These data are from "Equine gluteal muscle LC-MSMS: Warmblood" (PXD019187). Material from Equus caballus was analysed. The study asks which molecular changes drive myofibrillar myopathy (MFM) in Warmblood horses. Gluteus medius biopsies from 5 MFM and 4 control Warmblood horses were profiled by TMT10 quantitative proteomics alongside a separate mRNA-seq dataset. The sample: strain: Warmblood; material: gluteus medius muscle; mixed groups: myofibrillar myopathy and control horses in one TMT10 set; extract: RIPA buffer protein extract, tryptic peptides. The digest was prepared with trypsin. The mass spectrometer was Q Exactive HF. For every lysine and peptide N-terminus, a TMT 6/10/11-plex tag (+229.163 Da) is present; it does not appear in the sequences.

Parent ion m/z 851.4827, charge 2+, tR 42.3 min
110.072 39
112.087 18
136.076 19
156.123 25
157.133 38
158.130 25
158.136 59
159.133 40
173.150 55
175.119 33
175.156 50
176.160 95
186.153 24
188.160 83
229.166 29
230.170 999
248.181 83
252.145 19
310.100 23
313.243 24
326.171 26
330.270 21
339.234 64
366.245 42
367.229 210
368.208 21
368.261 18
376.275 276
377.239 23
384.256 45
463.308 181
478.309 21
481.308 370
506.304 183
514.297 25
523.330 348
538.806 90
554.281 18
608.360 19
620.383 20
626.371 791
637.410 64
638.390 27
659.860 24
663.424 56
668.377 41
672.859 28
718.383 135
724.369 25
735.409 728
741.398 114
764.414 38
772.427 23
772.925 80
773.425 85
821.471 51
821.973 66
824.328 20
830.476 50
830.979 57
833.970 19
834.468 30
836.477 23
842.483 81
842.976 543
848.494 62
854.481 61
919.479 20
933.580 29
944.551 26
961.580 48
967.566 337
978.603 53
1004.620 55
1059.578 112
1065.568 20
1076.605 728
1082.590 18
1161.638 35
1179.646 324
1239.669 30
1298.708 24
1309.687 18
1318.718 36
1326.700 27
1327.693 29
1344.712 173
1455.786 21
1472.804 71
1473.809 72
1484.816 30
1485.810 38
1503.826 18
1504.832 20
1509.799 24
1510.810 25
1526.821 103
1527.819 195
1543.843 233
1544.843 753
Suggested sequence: HRPDLIDYSK
Match probability: 0.99
Chemical formula: C71[13C]8H126N18[15N]2O21
Calculated monoisotopic mass: 1700.9615 Da
Precursor error: -6.3 ppm
Matched intensity: 64%
Bond coverage: 9 of 9
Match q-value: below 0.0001
Protein match: F-actin cross-linking protein (ACTN2, F6R1M6)
Residues whose order the peaks leave open: none
Assigned peaks: imm H 110.072 | imm R-NH3 112.087 | imm Y 136.076 | cleaved tag 230.170 | int(PDL) 326.171 | a1 339.234 | b1 367.229 | y1 376.275 | y2 463.308 | b2-NH3 506.304 | b2 523.330 | b7²⁺ 538.806 | int(PDLID) 554.281 | y3-H2O 608.360 | b3 620.383 | y3 626.371 | y9-NH3²⁺ 659.860 | y9²⁺ 668.377 | b4-NH3 718.383 | y4-NH3 724.369 | b4 735.409 | y4 741.398 | b5-H2O 830.476 | y5-H2O 836.477 | precursor-H2O²⁺ 842.483 | precursor-NH3²⁺ 842.976 | b5 848.494 | y5 854.481 | a6 933.580 | b6-NH3 944.551 | b6 961.580 | y6 967.566 | b7-NH3 1059.578 | y7-NH3 1065.568 | b7 1076.605 | y7 1082.590 | y8-H2O 1161.638 | y8 1179.646 | b8 1239.669 | a9 1298.708 | y9-NH3 1318.718 | b9 1326.700 | b9 iso1 1327.693